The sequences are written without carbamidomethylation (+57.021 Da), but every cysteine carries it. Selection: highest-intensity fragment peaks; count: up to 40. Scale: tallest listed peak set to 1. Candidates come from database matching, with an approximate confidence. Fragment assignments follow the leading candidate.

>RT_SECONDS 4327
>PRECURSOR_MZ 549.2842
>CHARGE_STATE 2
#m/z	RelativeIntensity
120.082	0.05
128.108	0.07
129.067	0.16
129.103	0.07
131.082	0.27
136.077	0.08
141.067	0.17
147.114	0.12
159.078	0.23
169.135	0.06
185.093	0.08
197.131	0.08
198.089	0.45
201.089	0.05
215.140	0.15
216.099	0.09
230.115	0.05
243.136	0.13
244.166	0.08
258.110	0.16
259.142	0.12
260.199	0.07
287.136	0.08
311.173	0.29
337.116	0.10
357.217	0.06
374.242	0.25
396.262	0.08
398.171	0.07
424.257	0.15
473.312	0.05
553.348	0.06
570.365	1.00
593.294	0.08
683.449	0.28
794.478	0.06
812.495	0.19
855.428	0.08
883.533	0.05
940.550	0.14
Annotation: 147.11 (y1+), 244.17 (y2+), 593.29 (y5+), 855.43 (y7+), 243.14 (b2+), 129.10 (y1-H2O+), 215.14 (a2+), 120.08 (imm. F), 136.08 (imm. Y)
Likeliest peptide: IEYVFDSPK (90%)
Chemical formula: C52H76N10O16; Calculated mass: 1096.5441 Da; Mass error: +8.9 ppm; Cleavages seen: 4 of 8; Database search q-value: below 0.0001; Protein: Arrestin C-terminal-like domain-containing protein (A0A8R1WJ52); Protein positions: 27-35; Precursor neutral mass: 1096.554 Da; Order not fixed by the main ion series: I1-E2, Y3-V4, F5-S7
Looks chimeric with: GTGAELPVNLK (2+), giving 159.08 (b2+), 216.10 (b3+), 260.20 (y2+), 287.14 (b4+), 374.24 (y3+), 473.31 (y4+), 570.37 (y5+), 683.45 (y6+), 812.50 (y7+), 883.53 (y8+), 940.55 (y9+)

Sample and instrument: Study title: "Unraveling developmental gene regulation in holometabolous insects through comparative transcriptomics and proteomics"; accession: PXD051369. The sample originates from Bombyx mori. Experimental condition: material: whole animal; time: egg, freshly laid (white); stage: egg. Proteolytic enzyme: trypsin. Instrument and fragmentation method: Orbitrap Exploris 480, HCD.